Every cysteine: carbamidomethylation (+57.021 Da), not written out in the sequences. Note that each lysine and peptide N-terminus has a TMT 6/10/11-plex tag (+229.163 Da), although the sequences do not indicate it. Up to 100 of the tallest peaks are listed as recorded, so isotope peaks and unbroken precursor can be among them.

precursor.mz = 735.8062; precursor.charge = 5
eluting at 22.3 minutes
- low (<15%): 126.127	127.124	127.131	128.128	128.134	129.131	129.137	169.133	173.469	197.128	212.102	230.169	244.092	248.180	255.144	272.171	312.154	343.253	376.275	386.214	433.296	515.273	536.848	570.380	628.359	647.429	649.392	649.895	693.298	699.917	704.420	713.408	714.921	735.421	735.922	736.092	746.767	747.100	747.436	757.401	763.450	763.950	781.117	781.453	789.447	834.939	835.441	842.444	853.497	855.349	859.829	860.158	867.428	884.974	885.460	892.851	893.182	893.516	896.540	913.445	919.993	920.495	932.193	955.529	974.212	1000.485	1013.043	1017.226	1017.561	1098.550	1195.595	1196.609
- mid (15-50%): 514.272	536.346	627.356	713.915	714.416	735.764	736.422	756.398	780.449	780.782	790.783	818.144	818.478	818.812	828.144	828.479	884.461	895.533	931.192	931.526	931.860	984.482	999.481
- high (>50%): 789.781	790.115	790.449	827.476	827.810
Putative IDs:
* LPPRPIPAPEEVPKEEELPVDQEIQNPR, 99%
Modifications: only the fixed ones; Theoretical neutral mass: 3674.0085 Da; Explained intensity: 73%; Order not fixed by the main ion series: P2-A8, P9-E10, P13-E16, P27-R28
Peak annotations: 790.12 (b17+++ isotope), 789.78 (b17+++), 827.81 (b18+++ isotope), 827.48 (b18+++), 790.45 (b17+++ 2nd isotope), 828.14 (b18+++ 2nd isotope), 713.92 (b11++), 627.36 (y5), 514.27 (y4), 931.53 (b21+++ isotope), 714.42 (b11++ isotope), 999.48 (y8), 756.40 (y6), 884.46 (y7), 931.86 (b21+++ 2nd isotope), 828.48 (b18+++ 3rd isotope), 790.78 (b17+++ 3rd isotope), 931.19 (b21+++), 536.35 (b8++), 230.17 (tag ion), 842.44 (internal-PKEEE), 763.45 (b12++), 1000.49 (y8 isotope), 272.17 (y2), 649.39 (b10++), 343.25 (b1), 763.95 (b12++ isotope), 714.92 (b11++ 2nd isotope), 893.52 (b20+++ 2nd isotope), 893.18 (b20+++ isotope), 312.15 (internal-PVD), 746.77 (b16+++), 169.13 (internal-VP-CO), 885.46 (y7 isotope), 386.21 (y3), 628.36 (y5 isotope), 747.10 (b16+++ isotope), 536.85 (b8++ isotope), 867.43 (y7-NH3), 1195.60 (y10), 757.40 (y6 isotope), 747.44 (b16+++ 2nd isotope), 932.19 (b21+++ 3rd isotope), 129.13 (tag reporter), 127.13 (tag reporter), 515.27 (y4 isotope), 892.85 (b20+++), 128.13 (tag reporter), 955.53 (internal-PKEEEL), 128.13 (tag reporter), 649.90 (b10++ isotope), 255.14 (y2-NH3), 212.10 (internal-NP), 1098.55 (y9), 129.14 (tag reporter), 860.16 (b19+++ isotope), 244.09 (internal-DQ), 126.13 (tag reporter), 127.12 (tag reporter), 197.13 (internal-VP), 859.83 (b19+++)

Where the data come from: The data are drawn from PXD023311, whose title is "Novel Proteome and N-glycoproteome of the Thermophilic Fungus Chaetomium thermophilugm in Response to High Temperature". Biological source: Thermochaetoides thermophila. Recorded for this sample: strain: CGMCC 3.17990; material: mycelium; medium: CCM medium; time: 3 days growth; temperature: 30, 50 and 55 °C mixed in one TMT set; fraction: 8. Proteins were digested with trypsin. Tandem mass spectra were obtained on Q Exactive Plus by means of HCD fragmentation.